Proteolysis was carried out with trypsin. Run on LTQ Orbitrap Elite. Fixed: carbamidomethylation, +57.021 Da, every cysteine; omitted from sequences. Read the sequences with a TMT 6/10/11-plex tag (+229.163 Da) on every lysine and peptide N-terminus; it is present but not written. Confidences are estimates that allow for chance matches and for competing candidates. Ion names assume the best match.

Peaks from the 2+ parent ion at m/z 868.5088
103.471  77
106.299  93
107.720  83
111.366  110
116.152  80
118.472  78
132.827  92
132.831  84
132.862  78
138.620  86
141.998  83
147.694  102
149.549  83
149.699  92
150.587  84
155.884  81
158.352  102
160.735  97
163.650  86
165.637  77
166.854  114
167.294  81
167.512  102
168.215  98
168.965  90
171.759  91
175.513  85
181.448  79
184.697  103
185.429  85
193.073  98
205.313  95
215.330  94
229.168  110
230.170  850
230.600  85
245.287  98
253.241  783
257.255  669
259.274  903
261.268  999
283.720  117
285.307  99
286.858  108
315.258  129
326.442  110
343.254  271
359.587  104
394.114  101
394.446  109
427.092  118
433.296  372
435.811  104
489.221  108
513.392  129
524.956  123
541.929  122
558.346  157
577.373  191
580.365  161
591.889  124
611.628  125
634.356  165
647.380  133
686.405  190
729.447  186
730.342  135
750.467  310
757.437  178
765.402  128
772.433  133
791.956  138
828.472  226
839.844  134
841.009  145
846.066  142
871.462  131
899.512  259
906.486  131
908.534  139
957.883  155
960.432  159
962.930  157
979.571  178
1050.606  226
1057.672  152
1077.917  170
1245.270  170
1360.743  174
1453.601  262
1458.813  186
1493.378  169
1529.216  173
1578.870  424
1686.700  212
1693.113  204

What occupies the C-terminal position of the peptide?
Lysine [K].

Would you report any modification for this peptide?
None.

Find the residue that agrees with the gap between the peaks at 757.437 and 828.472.
The spacing comes out at 71.035. That corresponds to alanine (A), residue mass 71.037.

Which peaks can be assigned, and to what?
433.296 (y2), 580.365 (y3), 750.467 (y5), 908.534 (y7), 979.571 (y8), 1050.606 (y9), 343.254 (b1), 558.346 (b3), 686.405 (b4), 757.437 (b5), 828.472 (b6), 899.512 (b7), 1360.743 (b12), 315.258 (a1), 729.447 (a5), 230.170 (tag ion)

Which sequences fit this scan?
LSQQAAASGLFGK
How sure: 99%

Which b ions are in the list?
b1, b3, b4, b5, b6, b7 and b12.

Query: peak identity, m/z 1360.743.
The ion at m/z 1360.743 is b12, corresponding to the first 12 residues (LSQQAAASGLFG), charge 1+.